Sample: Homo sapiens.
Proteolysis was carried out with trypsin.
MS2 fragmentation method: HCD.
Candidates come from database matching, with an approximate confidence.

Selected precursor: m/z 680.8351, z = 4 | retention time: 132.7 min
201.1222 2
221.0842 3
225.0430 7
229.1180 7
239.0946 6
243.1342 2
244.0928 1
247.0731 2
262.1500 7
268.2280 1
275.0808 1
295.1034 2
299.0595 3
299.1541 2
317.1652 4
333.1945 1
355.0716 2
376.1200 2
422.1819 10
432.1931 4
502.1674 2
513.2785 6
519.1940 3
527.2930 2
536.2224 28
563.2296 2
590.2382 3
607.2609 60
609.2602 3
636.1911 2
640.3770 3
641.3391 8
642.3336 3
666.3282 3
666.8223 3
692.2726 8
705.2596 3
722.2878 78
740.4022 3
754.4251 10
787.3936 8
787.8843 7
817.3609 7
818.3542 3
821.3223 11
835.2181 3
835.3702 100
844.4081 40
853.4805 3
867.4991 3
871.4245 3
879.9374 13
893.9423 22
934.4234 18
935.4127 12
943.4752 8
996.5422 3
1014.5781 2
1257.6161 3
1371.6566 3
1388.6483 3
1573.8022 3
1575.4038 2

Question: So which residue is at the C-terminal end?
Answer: Arginine, R.

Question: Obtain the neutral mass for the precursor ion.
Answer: The expression (m/z − 1.00728) × 4 evaluates to 2719.311 Da.

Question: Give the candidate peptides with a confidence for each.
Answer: {"GKMDMEEIIQRIENVVLDANC(+57.02)SR": "99%"}

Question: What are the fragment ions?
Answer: 262.1500 = y2, 422.1819 = y3, 536.2224 = y4, 607.2609 = y5, 722.2878 = y6, 835.3702 = y7, 317.1652 = b3, 432.1931 = b4, 563.2296 = b5, 692.2726 = b6, 821.3223 = b7, 666.3282 = b11++, 787.3936 = b13++, 844.4081 = b14++, 893.9423 = b15++, 943.4752 = b16++, 519.1940 = y4-NH3, 590.2382 = y5-NH3, 705.2596 = y6-NH3, 817.3609 = y7-H2O, 818.3542 = y7-NH3, 1371.6566 = y12-H2O, 299.1541 = b3-H2O, 201.1222 = int(LD-CO), 229.1180 = int(LD), 243.1342 = int(EI), 244.0928 = int(EN), 247.0731 = int(MD), 275.0808 = int(NC(+57.02)), 513.2785 = int(RIEN), 527.2930 = int(QRIE)